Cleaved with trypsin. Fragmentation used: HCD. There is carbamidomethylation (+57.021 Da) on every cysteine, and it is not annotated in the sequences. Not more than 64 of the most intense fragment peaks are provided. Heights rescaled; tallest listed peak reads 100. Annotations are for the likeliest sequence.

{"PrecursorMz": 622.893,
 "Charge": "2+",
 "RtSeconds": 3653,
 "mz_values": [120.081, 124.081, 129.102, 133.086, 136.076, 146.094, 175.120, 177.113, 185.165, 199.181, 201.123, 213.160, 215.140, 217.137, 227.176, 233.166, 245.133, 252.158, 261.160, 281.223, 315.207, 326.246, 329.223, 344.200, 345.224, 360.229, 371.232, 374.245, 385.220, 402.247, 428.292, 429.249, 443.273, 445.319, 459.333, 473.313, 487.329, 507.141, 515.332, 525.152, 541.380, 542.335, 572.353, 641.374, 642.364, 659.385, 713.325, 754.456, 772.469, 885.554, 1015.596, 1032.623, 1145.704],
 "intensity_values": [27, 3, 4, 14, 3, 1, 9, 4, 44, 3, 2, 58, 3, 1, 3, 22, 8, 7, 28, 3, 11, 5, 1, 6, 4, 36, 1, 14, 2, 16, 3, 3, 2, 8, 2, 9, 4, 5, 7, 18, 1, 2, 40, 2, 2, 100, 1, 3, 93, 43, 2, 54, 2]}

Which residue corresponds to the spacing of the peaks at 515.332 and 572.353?
Observed difference: 57.021. Matching residue: glycine (G). Residue mass: 57.021.

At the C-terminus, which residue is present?
R = arginine.

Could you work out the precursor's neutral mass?
Result 1243.771 Da; calc: (m/z − 1.00728) × 2.

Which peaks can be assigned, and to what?
175.120 (y1 +R), 345.224 (y3 +GL), 402.247 (y4 +G), 515.332 (y5 +L), 572.353 (y6 +G), 659.385 (y7 +S), 772.469 (y8 +L), 885.554 (y9 +L), 1032.623 (y10 +F), 1145.704 (y11 +L), 213.160 (b2 +VL), 360.229 (b3 +F), 473.313 (b4 +L), 385.220 (y4-NH3), 641.374 (y7-H2O), 642.364 (y7-NH3), 754.456 (y8-H2O), 1015.596 (y10-NH3), 185.165 (a2), 445.319 (a4), 199.181 (internal-LL-CO), 201.123 (internal-LS), 227.176 (internal-LL), 233.166 (internal-LF-CO), 261.160 (internal-LF), 371.232 (internal-LLSG), 374.245 (internal-LFL), 487.329 (internal-LFLL), 120.081 (imm. F)

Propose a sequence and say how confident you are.
VLFLLSGLGGLR
Confidence: 99%

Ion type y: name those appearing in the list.
y1, y3, y4, y5, y6, y7, y8, y9, y10 and y11.

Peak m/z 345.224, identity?
m/z 345.224 is assigned as y3, that is, the last 3 residues (GLR), charge 1+.

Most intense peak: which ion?
Peak m/z 659.385 -> y7: the last 7 residues (SGLGGLR), charge 1+.